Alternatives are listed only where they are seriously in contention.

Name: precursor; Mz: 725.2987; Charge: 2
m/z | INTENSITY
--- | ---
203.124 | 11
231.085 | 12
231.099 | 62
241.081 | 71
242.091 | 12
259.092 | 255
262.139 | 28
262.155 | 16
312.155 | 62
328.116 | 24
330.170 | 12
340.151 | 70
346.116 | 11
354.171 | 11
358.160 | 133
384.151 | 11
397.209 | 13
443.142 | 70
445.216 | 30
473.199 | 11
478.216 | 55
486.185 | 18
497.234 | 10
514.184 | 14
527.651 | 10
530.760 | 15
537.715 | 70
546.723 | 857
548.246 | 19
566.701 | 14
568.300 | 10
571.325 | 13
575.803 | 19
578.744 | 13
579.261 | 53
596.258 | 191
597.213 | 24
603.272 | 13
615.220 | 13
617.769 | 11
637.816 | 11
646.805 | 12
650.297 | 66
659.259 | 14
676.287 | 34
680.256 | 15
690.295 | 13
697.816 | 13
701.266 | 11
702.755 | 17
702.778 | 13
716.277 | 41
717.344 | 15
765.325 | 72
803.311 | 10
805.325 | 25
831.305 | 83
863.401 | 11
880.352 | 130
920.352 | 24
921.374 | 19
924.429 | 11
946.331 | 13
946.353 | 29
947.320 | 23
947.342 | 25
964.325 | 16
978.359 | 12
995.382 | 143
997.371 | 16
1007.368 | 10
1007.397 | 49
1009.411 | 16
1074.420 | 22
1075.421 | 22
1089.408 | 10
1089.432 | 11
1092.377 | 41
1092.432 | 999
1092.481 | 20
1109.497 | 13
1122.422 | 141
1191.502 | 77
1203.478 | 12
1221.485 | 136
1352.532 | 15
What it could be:
1. EEVPDDDATTDDK: 0.99
Modified residues: none
Formula: C57H88N14O30
Mass error: +2.6 ppm
Share of listed intensity explained: 72%
Measured neutral mass: 1448.583 Da
Order not shown by the fragments: T10-D11, D12-K13
Peak annotations: [(262.139, "y2"), (478.216, "y4"), (579.261, "y5"), (650.297, "y6"), (765.325, "y7"), (880.352, "y8"), (995.382, "y9"), (1092.432, "y10"), (546.723, "y10++"), (1191.502, "y11"), (596.258, "y11++"), (259.092, "b2"), (358.160, "b3"), (978.359, "y9-NH3"), (1074.420, "y10-H2O"), (537.715, "y10-H2O++"), (241.081, "b2-H2O"), (340.151, "b3-H2O"), (231.099, "a2"), (312.155, "internal VPD"), (328.116, "internal PDD"), (443.142, "internal PDDD"), (1075.421, "y10-H2O iso1")]

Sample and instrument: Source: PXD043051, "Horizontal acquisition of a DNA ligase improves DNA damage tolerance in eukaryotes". Taxon: Adineta vaga. Sample details: material: whole animal soluble protein extract. Digestion was done with trypsin. MS/MS acquired on timsTOF Pro.